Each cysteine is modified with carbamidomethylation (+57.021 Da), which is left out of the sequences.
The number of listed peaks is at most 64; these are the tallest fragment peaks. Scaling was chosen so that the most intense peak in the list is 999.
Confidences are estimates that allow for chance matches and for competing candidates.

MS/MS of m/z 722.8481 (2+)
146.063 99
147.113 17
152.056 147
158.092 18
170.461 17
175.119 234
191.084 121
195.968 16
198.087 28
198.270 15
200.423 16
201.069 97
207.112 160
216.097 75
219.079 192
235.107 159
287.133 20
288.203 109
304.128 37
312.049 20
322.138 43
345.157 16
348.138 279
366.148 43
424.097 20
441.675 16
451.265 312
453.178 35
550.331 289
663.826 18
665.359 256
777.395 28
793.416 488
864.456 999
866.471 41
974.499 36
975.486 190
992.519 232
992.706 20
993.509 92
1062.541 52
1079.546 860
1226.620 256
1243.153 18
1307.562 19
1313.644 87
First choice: MSFSQAQDVYLR (confidence 99%)
Calculated monoisotopic mass: 1443.6816 Da
Mass error: -0.0 ppm
Protein: rRNA-processing protein FYV7 (CELE_F10E9.11, Q95QL6)
Position in protein: 29-40
Species: Caenorhabditis elegans
Assignments: 175.119 is y1, 288.203 is y2, 451.265 is y3, 550.331 is y4, 665.359 is y5, 793.416 is y6, 864.456 is y7, 992.519 is y8, 1079.546 is y9, 1226.620 is y10, 1313.644 is y11, 219.079 is b2, 366.148 is b3, 453.178 is b4, 158.092 is y1-NH3, 974.499 is y8-H2O, 975.486 is y8-NH3, 201.069 is b2-H2O, 348.138 is b3-H2O, 191.084 is a2, 198.087 is internal SQ-H2O, 207.112 is internal SF-CO, 216.097 is internal SQ, 235.107 is internal SF, 287.133 is internal SQA, 304.128 is internal SFS-H2O, 322.138 is internal SFS

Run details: Material from Caenorhabditis elegans was analysed. Digestion of the proteins employed trypsin. Which instrument? Q Exactive. Fragment peaks have been charge-reduced to 1+ wherever their charge could be determined.